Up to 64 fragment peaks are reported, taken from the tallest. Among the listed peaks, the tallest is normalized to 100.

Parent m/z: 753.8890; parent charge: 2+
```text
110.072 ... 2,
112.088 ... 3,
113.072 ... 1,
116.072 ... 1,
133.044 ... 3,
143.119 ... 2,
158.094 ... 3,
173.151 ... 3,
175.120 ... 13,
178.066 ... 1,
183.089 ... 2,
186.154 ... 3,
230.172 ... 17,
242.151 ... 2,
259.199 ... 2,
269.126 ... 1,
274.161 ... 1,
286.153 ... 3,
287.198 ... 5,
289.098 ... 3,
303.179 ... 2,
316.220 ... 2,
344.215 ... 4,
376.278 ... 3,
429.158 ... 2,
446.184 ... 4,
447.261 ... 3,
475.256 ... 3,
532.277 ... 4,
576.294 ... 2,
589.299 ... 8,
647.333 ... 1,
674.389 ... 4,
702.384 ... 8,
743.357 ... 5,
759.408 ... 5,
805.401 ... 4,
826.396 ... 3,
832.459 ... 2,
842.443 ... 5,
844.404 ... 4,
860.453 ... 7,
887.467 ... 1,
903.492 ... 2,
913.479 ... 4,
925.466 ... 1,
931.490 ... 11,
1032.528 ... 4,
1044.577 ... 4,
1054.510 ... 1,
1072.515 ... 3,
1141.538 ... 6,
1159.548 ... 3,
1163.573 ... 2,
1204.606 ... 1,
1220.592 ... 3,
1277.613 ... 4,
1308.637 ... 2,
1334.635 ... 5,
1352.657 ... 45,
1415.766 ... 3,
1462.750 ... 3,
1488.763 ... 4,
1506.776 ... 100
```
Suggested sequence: (tmt)-GGMGGIGTAIC(cam)QR (firm, 99%)
Mods: a TMT 6/10/11-plex tag on the N-terminus and carbamidomethylation on C11
Formula: C58[13C]4H108N19[15N]O19S2
Theoretical neutral mass: 1505.7646 Da
Matched intensity: 65%
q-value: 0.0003
From protein: Acetoacetyl-CoA reductase (phaB, P14697)
Organism: Cupriavidus necator
Peptide ends: one end was not made by the enzyme
Residues whose order the peaks leave open: none
Peak identities: 1506.776 [precursor+], 230.172 [tag ion], 175.120 [y(1)+], 931.490 [b(9)+], 702.384 [b(6)+], 589.299 [b(5)+], 860.453 [b(8)+], 759.408 [b(7)+], 842.443 [b(8)-H2O+], 1032.528 [y(10)+], 1044.577 [b(10)+], 913.479 [b(9)-H2O+], 446.184 [y(3)-NH3+], 344.215 [b(2)+], 674.389 [a(6)+], 805.401 [y(7)+], 532.277 [b(4)+], 1220.592 [y(12)+], 475.256 [b(3)+], 447.261 [a(3)+], 286.153 [y(2)-NH3+], 112.088 [R-NH3 immonium], 133.044 [C(cam) immonium], 158.094 [y(1)-NH3+], 832.459 [a(8)+], 303.179 [y(2)+], 259.199 [a(1)+], 316.220 [a(2)+], 903.492 [a(9)+], 1163.573 [y(11)+], 576.294 [y(4)+], 1204.606 [b(11)+], 647.333 [y(5)+]

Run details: Organism(s): Cupriavidus necator H16. The sample: strain: H16; material: cells. Cleavage enzyme: trypsin. The data come from Q Exactive. Fragments with a clear isotope pattern were recalculated as singly charged ions.